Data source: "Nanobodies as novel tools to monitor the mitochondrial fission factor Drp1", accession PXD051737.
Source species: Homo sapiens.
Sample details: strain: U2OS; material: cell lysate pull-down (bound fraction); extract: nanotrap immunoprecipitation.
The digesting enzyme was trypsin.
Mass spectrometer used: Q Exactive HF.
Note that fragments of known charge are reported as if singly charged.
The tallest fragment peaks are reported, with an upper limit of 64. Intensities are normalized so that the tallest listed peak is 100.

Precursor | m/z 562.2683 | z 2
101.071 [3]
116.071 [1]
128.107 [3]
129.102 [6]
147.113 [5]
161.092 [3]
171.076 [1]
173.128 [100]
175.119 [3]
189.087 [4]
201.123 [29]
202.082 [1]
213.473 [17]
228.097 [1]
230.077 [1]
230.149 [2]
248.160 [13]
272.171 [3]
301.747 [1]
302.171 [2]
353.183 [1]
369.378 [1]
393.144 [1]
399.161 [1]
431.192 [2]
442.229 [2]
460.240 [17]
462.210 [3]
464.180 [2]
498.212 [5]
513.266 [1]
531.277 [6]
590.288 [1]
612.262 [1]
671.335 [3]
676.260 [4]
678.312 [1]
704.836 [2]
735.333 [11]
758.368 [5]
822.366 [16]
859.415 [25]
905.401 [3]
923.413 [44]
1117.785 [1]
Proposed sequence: TVTSGM(ox)APDTK
Confidence: almost certain, 99%
Molecular formula: C45H78N12O19S | Monoisotopic mass: 1122.5227 Da | Precursor mass error: -0.6 ppm | Intensity explained: 84% | Backbone bonds with an ion: 8 of 10 | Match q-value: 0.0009 | Species: Homo sapiens | Specificity: one end was not made by the enzyme | Residues whose order the peaks leave open: T1-V2, P8-D9
Ion assignments:
101.071 [3] n/a
116.071 [1] n/a
128.107 [3] n/a
129.102 [6] y1-H2O
147.113 [5] y1
161.092 [3] internal TS-CO
171.076 [1] internal TS-H2O
173.128 [100] a2
175.119 [3] n/a
189.087 [4] internal TS
201.123 [29] b2
202.082 [1] n/a
213.473 [17] n/a
228.097 [1] n/a
230.077 [1] n/a
230.149 [2] y2-H2O
248.160 [13] y2
272.171 [3] n/a
301.747 [1] n/a
302.171 [2] b3
353.183 [1] n/a
369.378 [1] n/a
393.144 [1] internal TSGM(ox)
399.161 [1] n/a
431.192 [2] n/a
442.229 [2] y4-H2O
460.240 [17] y4
462.210 [3] y9++
464.180 [2] n/a
498.212 [5] n/a
513.266 [1] y5-H2O
531.277 [6] y5
590.288 [1] n/a
612.262 [1] n/a
671.335 [3] y7-CH4SO
676.260 [4] n/a
678.312 [1] y6
704.836 [2] n/a
735.333 [11] y7
758.368 [5] y8-CH4SO
822.366 [16] y8
859.415 [25] y9-CH4SO
905.401 [3] y9-H2O
923.413 [44] y9
1117.785 [1] n/a